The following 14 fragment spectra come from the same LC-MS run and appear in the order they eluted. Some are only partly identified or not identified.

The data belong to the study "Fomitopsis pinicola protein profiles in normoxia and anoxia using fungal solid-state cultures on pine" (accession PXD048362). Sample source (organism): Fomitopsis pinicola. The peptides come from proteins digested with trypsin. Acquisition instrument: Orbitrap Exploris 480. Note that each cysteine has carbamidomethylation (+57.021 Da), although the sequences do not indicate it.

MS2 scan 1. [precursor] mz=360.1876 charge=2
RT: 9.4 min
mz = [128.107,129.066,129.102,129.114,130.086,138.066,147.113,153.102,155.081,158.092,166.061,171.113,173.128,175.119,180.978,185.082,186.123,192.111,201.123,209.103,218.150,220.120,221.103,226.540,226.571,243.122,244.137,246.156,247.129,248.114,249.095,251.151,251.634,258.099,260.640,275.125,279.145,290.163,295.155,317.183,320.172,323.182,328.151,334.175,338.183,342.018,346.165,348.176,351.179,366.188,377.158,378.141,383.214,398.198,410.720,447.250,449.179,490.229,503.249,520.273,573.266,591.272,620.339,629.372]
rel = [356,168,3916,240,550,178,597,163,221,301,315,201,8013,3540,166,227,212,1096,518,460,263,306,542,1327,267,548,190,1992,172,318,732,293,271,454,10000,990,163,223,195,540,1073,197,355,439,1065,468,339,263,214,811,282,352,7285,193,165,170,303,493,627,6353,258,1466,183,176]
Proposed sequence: unidentified

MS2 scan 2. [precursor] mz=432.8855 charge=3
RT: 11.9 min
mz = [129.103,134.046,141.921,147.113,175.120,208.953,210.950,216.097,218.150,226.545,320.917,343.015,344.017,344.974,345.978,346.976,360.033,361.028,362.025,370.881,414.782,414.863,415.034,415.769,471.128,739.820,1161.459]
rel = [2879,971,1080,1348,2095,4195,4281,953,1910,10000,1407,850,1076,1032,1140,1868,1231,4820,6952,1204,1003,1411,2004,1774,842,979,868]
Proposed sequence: unidentified

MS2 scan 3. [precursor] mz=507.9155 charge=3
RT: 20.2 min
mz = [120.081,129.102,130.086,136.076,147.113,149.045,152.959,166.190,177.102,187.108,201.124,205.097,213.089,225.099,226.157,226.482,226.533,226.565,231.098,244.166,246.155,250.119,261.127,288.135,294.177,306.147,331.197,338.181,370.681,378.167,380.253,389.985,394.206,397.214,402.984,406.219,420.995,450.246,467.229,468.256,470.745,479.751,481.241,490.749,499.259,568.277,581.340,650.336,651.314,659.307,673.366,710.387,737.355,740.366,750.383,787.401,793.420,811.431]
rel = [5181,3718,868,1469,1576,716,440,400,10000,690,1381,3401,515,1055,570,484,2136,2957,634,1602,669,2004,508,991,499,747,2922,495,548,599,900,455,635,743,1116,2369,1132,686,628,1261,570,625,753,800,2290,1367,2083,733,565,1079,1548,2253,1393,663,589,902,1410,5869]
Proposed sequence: KYEDHVVQDNFK (prob. 0.65)
Fragment annotation:
* 147.113 = y(1)
* 294.177 = y(2)
* 651.314 = y(5)
* 750.383 = y(6)
* 129.102 = y(1)-H2O
* 130.086 = y(1)-NH3
* 378.167 = b(6)-NH3++
* 120.081 = F immonium
* 136.076 = Y immonium
Apparently also in the isolation window: GFTEIHSPK, charge 2, m/z 508.26; its peaks: b(2) 205.097, y(2) 244.166, b(3) 306.147, y(3) 331.197, y(4) 468.256, y(5) 581.340, y(6) 710.387, y(7) 811.431

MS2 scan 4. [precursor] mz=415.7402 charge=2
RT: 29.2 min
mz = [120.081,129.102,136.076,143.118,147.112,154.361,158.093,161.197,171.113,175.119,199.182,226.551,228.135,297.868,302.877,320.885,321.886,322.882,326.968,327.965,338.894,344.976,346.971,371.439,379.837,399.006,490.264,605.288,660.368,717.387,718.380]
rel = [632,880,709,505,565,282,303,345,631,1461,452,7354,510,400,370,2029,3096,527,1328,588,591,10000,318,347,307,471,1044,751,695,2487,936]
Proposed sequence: LGGLTVDR (prob. 0.85)
Calculated mass: 829.4658 Da
Fragment annotation:
* 175.119 = y(1)
* 490.264 = y(4)
* 660.368 = y(6)
* 717.387 = y(7)
* 171.113 = b(2)
* 228.135 = b(3)
* 158.093 = y(1)-NH3
* 143.118 = a(2)

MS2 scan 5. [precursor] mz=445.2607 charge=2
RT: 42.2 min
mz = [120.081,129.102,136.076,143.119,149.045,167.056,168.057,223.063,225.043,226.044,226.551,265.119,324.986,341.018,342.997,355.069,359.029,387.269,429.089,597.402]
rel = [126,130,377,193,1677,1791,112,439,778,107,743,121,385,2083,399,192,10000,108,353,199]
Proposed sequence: [Acetyl]-SYIPVLR (prob. 0.45)
Fragment annotation:
* 387.269 = y(3)
* 597.402 = y(5)
* 265.119 = a(2)
* 136.076 = Y immonium

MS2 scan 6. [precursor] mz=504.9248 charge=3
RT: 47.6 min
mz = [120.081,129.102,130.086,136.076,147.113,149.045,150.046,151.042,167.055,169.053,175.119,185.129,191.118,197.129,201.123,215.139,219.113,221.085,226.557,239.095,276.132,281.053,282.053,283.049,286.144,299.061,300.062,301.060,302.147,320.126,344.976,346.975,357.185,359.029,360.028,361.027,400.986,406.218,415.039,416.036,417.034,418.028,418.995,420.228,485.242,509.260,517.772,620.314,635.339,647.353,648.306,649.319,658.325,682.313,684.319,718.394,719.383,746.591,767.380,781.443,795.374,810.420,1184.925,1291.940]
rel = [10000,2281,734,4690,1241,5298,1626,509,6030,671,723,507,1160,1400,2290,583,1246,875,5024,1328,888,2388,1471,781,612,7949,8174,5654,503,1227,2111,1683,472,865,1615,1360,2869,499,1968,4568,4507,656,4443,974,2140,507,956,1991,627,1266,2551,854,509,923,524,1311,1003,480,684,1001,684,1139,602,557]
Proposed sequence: AREQYFANICLK (prob. 0.90)
Calculated mass: 1511.7555 Da
Fragment annotation:
* 147.113 = y(1)
* 420.228 = y(3)
* 647.353 = y(5)
* 718.394 = y(6)
* 357.185 = b(3)
* 485.242 = b(4)
* 648.306 = b(5)
* 795.374 = b(6)
* 129.102 = y(1)-H2O
* 130.086 = y(1)-NH3
* 620.314 = a(5)
* 767.380 = a(6)
* 120.081 = F immonium
* 136.076 = Y immonium

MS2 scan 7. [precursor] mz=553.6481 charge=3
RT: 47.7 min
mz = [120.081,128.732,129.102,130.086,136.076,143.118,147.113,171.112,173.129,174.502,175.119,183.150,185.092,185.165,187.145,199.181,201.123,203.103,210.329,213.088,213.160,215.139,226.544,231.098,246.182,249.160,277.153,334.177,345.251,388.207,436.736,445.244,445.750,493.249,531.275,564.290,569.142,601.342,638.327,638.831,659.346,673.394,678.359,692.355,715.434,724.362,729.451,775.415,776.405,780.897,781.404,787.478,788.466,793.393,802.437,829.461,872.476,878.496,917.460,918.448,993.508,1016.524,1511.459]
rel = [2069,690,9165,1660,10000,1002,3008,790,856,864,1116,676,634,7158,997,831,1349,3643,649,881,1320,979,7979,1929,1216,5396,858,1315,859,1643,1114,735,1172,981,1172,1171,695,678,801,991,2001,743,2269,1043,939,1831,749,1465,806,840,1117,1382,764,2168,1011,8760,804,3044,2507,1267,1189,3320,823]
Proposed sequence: LKLFEGVPPPYDRK (prob. 0.65)
Fragment annotation:
* 147.113 = y(1)
* 678.359 = y(5)
* 775.415 = y(6)
* 388.207 = y(6)++
* 872.476 = y(7)
* 436.736 = y(7)++
* 787.478 = b(7)
* 129.102 = y(1)-H2O
* 130.086 = y(1)-NH3
* 120.081 = F immonium
* 136.076 = Y immonium

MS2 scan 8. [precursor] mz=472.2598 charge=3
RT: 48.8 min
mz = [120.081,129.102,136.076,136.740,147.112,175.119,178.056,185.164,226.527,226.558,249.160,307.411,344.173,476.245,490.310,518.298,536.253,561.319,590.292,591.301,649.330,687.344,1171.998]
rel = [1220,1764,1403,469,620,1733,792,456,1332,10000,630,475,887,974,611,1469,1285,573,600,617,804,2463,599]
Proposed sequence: KIEFPLPNETAR (prob. 0.90)
Calculated mass: 1413.7616 Da
Fragment annotation:
* 175.119 = y(1)
* 476.245 = y(4)
* 590.292 = y(5)
* 687.344 = y(6)
* 344.173 = y(6)++
* 518.298 = b(4)
* 120.081 = F immonium

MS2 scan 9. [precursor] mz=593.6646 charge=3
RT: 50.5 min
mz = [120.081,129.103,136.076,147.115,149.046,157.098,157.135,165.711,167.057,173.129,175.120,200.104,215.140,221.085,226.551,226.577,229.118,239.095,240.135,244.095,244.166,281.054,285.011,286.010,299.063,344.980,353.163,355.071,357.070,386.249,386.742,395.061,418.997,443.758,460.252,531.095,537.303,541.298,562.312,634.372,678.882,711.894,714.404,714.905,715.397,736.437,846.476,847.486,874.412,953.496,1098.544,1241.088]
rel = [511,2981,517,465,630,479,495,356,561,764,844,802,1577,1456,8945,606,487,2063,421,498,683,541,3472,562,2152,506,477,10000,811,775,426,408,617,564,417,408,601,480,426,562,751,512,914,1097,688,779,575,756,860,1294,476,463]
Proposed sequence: GVTVEVIKPGDGVHFPK (prob. 0.90)
Calculated mass: 1777.9727 Da
Fragment annotation:
* 147.115 = y(1)
* 244.166 = y(2)
* 953.496 = y(9)
* 541.298 = y(10)++
* 711.894 = y(13)++
* 157.098 = b(2)
* 240.135 = b(3)-H2O
* 129.103 = a(2)
* 120.081 = F immonium

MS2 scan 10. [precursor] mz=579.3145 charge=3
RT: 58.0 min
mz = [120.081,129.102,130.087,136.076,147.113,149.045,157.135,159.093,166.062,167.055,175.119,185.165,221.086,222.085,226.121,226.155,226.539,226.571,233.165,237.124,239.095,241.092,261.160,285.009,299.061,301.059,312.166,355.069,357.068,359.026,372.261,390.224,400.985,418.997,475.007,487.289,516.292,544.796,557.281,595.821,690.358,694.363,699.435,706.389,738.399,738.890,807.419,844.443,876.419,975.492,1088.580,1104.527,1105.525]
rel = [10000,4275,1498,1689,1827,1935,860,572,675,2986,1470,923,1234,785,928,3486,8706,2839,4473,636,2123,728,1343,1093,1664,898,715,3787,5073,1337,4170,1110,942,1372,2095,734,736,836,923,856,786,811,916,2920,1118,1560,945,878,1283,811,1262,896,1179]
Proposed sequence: FLGFDKEAEVLDPKK (prob. 0.85)
Calculated mass: 1734.9192 Da
Fragment annotation:
* 147.113 = y(1)
* 372.261 = y(3)
* 487.289 = y(4)
* 699.435 = y(6)
* 738.399 = y(13)++
* 261.160 = b(2)
* 129.102 = y(1)-H2O
* 130.087 = y(1)-NH3
* 690.358 = b(6)-H2O
* 233.165 = a(2)
* 120.081 = F immonium

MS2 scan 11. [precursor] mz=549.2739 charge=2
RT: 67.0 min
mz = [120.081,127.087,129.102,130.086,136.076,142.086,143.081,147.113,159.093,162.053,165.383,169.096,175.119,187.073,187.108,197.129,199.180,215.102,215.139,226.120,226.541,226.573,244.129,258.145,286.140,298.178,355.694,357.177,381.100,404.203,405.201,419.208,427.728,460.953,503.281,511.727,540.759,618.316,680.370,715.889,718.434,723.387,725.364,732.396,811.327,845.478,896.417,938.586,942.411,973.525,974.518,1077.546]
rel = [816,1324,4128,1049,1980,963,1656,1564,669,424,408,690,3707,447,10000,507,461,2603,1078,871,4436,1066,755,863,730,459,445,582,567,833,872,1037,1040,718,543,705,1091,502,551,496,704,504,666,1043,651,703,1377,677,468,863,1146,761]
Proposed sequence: no peptide assigned

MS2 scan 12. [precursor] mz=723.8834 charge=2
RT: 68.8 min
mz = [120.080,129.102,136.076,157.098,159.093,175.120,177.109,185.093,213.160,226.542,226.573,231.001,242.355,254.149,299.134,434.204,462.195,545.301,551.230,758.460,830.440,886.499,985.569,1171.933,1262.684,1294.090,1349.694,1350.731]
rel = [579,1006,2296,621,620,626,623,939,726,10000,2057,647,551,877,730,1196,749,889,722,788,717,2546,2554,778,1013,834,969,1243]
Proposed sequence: unassigned

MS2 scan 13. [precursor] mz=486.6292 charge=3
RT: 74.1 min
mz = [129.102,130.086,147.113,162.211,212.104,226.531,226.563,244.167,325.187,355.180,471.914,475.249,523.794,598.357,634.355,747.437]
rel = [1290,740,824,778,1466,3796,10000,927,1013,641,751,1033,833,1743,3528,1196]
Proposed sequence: DKLQIILPNLYK (prob. 0.90)
Calculated mass: 1456.8654 Da
Fragment annotation:
* 147.113 = y(1)
* 634.355 = y(5)
* 747.437 = y(6)
* 598.357 = b(5)
* 129.102 = y(1)-H2O
* 130.086 = y(1)-NH3
* 325.187 = int LPN

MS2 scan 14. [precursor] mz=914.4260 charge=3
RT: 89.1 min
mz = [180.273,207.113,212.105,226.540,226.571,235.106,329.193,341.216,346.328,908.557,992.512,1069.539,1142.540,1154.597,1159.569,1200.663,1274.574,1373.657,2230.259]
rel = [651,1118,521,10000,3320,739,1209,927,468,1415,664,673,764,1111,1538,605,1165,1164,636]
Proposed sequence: no confident match